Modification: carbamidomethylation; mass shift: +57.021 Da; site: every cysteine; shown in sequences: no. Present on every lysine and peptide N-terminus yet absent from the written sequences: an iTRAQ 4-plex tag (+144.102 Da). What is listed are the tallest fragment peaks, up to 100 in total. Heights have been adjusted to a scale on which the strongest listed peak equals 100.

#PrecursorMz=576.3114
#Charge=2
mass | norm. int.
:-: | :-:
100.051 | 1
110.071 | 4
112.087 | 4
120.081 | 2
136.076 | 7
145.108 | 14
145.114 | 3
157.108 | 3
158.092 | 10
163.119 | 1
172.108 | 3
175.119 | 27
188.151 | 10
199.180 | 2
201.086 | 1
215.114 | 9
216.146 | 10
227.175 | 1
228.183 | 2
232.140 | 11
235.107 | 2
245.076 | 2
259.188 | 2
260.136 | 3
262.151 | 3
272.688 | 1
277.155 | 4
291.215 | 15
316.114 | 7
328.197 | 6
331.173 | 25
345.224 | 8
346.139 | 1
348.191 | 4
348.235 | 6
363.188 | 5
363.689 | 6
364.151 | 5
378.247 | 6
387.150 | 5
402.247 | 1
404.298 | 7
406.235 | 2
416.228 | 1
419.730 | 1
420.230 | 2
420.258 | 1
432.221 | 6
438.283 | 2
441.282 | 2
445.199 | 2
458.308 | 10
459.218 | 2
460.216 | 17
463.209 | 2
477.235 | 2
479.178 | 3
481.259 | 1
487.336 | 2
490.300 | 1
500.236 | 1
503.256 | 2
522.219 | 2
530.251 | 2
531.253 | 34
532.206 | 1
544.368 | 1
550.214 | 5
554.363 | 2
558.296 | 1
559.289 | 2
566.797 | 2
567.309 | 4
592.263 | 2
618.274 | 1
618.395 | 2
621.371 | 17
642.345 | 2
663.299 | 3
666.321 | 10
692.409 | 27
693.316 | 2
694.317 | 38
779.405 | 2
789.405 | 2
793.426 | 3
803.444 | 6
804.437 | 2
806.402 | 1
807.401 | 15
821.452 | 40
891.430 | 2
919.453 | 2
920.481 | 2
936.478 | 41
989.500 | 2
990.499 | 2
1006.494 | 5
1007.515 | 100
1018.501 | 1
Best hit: ADEAYLIGR
Probability: 99%
Modifications: only the fixed ones
Precursor neutral mass: 1150.608 Da
Stretches of unproven order: none
Labelled peaks: [(112.087, "imm. R-NH3"), (136.076, "imm. Y"), (145.108, "whole tag"), (157.108, "y1-H2O"), (158.092, "y1-NH3"), (175.119, "y1"), (188.151, "a1"), (199.180, "int LI-CO"), (201.086, "int EA"), (215.114, "y2-NH3"), (216.146, "b1"), (227.175, "int LI"), (232.140, "y2"), (235.107, "int AY"), (245.076, "int DE"), (277.155, "int YL"), (316.114, "int DEA"), (328.197, "y3-NH3"), (331.173, "b2"), (345.224, "y3"), (346.139, "int EAY-H2O"), (348.191, "int AYL"), (364.151, "int EAY"), (432.221, "a3"), (441.282, "y4-NH3"), (458.308, "y4"), (460.216, "b3"), (477.235, "int EAYL"), (479.178, "int DEAY"), (503.256, "a4"), (531.253, "b4"), (567.309, "precursor-H2O(2+)"), (621.371, "y5"), (666.321, "a5"), (692.409, "y6"), (694.317, "b5"), (779.405, "a6"), (803.444, "y7-H2O"), (807.401, "b6"), (821.452, "y7"), (919.453, "y8-NH3"), (920.481, "b7"), (936.478, "y8")]

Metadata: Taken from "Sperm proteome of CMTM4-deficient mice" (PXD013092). The biological material was derived from Mus musculus. Conditions of this sample: material: sperm; itraq mix: Cmtm4 knockout and wild type. Proteins were digested with trypsin. Mass spectrometer: Q Exactive.